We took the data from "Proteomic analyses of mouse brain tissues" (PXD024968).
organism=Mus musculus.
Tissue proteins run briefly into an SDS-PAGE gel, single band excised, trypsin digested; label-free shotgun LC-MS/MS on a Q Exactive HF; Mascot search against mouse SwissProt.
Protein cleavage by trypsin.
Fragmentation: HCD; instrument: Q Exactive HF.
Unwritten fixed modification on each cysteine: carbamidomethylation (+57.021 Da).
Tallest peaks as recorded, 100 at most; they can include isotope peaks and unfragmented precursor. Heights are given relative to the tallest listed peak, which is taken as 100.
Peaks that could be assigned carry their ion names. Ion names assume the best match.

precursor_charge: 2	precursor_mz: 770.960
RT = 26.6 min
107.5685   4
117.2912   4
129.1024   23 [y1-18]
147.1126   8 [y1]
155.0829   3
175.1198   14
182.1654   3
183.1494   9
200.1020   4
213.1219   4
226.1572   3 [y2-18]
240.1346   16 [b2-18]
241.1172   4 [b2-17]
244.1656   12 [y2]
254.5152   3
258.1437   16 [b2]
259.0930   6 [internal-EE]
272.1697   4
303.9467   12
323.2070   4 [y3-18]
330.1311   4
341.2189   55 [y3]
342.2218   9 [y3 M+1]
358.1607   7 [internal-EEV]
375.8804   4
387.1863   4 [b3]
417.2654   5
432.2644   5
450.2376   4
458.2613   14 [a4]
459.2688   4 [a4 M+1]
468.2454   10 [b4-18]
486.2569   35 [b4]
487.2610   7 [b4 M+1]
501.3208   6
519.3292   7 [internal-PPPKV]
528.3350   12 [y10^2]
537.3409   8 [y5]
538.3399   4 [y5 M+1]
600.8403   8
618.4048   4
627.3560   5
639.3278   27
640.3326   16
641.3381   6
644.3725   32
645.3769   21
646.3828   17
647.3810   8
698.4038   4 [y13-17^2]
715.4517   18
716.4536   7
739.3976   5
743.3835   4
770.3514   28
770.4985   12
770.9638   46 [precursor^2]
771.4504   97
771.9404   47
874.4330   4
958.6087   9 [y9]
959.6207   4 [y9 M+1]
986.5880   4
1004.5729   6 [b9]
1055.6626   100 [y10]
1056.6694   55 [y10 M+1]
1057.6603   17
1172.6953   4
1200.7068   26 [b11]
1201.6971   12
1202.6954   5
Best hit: KEEVPPPKVPVPPK, 0.99
Modifications: none
Monoisotopic mass: 1539.9025 Da
Organism: Mus musculus
Residues the ladder does not order: K1-E2, P6-V9, P10-V11